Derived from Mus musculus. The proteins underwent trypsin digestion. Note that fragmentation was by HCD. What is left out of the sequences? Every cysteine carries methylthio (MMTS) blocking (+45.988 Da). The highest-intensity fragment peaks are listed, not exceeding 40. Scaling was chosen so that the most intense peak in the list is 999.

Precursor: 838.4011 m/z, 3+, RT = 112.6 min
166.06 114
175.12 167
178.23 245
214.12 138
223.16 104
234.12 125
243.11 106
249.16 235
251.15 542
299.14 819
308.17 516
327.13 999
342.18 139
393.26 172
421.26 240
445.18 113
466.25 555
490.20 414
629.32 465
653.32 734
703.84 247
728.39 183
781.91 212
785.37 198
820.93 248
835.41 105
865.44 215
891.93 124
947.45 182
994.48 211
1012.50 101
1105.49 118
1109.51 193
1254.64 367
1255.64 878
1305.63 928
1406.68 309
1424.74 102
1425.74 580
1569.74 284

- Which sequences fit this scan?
  * YYYIQNVYTPVDEHVYPGHR	99%

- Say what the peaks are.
  y1	175.12
internal-NV	214.12
internal-QN	243.11
a2	299.14
b2	327.13
internal-QNV	342.18
y4	466.25
b3	490.20
y5	629.32
y11++	653.32
y12++	703.84
y6	728.39
y13++	785.37
y7	865.44
y15++	891.93
y16-NH3++	947.45
y8	994.48
y17++	1012.50
y9	1109.51
y12	1406.68
y13	1569.74
Likely co-fragmented peptide: LHGLPEQFLYGTATK, 2+, precursor 837.94. Ions: b2 251.15, b3 308.17, b4 421.26, y11 1254.64, y13 1424.74